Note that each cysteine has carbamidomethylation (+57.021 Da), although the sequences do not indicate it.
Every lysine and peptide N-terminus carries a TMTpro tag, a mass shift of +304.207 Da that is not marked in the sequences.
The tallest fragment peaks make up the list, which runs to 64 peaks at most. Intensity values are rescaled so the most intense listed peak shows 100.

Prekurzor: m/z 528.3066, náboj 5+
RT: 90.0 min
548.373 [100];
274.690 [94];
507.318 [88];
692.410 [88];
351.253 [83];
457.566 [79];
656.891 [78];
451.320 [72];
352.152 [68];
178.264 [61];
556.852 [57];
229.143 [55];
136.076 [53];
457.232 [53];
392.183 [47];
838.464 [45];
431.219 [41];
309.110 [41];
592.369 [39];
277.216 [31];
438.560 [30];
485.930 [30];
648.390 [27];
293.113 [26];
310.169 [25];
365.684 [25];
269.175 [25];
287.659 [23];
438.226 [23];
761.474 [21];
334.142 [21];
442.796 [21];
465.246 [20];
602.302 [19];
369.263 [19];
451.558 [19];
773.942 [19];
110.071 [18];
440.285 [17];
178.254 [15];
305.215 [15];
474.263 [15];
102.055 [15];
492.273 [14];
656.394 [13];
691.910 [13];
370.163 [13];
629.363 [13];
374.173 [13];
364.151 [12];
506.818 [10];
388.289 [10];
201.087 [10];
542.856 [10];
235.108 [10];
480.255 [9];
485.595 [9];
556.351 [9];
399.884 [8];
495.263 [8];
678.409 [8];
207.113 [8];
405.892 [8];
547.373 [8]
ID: FKEVAEAYEVLSDPK
Assignment confidence: 0.98
Modifications: only the fixed ones | Molecular formula: C103[13C]21H196N20[15N]6O35 | Precursor error: +3.1 ppm | Explained intensity: 43% | Cleavages seen: 10 of 14 | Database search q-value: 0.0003 | From protein: DnaJ homolog subfamily B member 4 (Dnajb4, Q9D832) | Residues: 45-59 | Precursor neutral mass: 2636.497 Da
Matched peaks: [(451.32, "y1 +K"), (548.37, "y2 +P"), (274.69, "y2++"), (442.80, "b2++ +FK"), (507.32, "b3++ +E"), (556.85, "b4++ +V"), (592.37, "b5++ +A"), (656.89, "b6++ +E"), (692.41, "b7++ +A"), (773.94, "b8++ +Y"), (838.46, "b9++ +E"), (364.15, "int. EAY"), (374.17, "int. YEV-H2O"), (392.18, "int. YEV"), (102.06, "imm(E)"), (136.08, "imm(Y)"), (305.22, "intact tag")]

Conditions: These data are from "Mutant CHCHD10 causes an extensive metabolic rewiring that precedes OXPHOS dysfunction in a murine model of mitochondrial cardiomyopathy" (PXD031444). The sample was prepared from Mus musculus. The sample: material: heart. Proteins were subjected to digestion with trypsin. Run on Orbitrap Fusion Lumos, fragmented with HCD.